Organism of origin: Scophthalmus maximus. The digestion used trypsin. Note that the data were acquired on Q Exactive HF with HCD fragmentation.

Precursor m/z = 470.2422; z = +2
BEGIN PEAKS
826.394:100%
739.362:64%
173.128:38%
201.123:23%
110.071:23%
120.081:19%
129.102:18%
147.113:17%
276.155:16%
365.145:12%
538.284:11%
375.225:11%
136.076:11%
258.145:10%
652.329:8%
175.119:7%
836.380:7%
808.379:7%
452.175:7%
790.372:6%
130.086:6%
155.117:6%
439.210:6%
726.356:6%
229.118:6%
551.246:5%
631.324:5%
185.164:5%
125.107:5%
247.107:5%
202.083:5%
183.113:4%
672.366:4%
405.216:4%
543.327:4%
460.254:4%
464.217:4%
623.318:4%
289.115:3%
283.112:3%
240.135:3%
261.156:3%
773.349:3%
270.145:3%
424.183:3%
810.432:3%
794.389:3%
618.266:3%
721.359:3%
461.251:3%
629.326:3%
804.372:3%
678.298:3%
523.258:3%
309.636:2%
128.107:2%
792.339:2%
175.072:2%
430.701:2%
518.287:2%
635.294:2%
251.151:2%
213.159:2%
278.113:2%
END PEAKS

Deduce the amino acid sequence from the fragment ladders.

Converting the precursor at m/z 470.2422 (2+) to neutral mass gives 938.470 Da.

From a start of water plus a proton (19.018), the y ions read from the C-terminal end:
y1 147.113: +128.095 = K
y2 276.155: +129.042 = E
y3 375.225: +99.070 = V
y4 538.284: +163.059 = Y
y5 652.329: +114.045 = N
y6 739.362: +87.033 = S
y7 826.394: +87.032 = S
Last y ion to whole peptide (MH+): 113.08 = L/I

Matched peptide: LSSNYVEK. Calculated mass: 938.471 Da. Telling L from I takes more than these masses.

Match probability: 99%
Identified fragments: y7 = 826.394, y6 = 739.362, a2 = 173.128, b2 = 201.123, y1-18 = 129.102, y1 = 147.113, y2 = 276.155, SNY internal = 365.145, y4 = 538.284, y3 = 375.225, imm. Y = 136.076, y2-18 = 258.145, y5 = 652.329, y7-18 = 808.379, SSNY internal = 452.175, y1-17 = 130.086, VE internal = 229.118, SN internal = 202.083, b2-18 = 183.113, SNYV internal = 464.217, SSN internal = 289.115, b3-18 = 270.145, y6-18 = 721.359, SS internal = 175.072, NY internal = 278.113